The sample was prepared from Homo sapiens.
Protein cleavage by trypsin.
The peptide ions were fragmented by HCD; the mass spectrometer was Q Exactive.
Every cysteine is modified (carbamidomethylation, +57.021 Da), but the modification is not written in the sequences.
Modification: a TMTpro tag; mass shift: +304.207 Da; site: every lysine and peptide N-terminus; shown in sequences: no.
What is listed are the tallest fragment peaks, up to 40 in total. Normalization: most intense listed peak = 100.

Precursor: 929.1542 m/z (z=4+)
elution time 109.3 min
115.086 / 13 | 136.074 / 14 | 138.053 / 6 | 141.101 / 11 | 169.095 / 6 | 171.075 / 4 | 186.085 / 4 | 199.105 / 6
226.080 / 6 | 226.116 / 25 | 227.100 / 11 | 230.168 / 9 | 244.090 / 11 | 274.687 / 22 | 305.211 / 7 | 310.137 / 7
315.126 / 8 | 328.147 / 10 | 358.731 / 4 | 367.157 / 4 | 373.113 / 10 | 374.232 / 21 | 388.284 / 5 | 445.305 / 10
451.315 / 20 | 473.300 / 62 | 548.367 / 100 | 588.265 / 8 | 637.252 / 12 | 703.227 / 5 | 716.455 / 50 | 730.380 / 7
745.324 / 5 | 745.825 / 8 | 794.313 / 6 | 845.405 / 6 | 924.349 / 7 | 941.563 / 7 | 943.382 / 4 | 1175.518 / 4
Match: S[Phospho]VPCDSNEANEMMPETSSGYSDPQPAPK, probability 90%
Mods: phosphorylation on S1; Chemical formula: C139[13C]14H240N35[15N]4O59PS3; Calculated monoisotopic mass: 3712.6229 Da; Precursor error: -9.5 ppm
Peak assignments: {"immonium Y": 136.074, "internal PA-CO": 141.101, "internal PA": 169.095, "internal AN": 186.085, "internal PE-CO": 199.105, "internal NE-H2O": 226.080, "internal PQ": 226.116, "internal PE": 227.100, "internal NE": 244.090, "y2++": 274.687, "tag ion": 305.211, "internal PET-H2O": 310.137, "internal NEA": 315.126, "internal PET": 328.147, "y4++": 358.731, "internal PCD": 373.113, "y1": 451.315, "b2-H3PO4": 473.300, "y2": 548.367, "internal PCDSNE": 703.227, "y4": 716.455, "b4-H3PO4": 730.380, "b5-H3PO4": 845.405, "y6": 941.563, "b5": 943.382, "b8-H3PO4": 1175.518}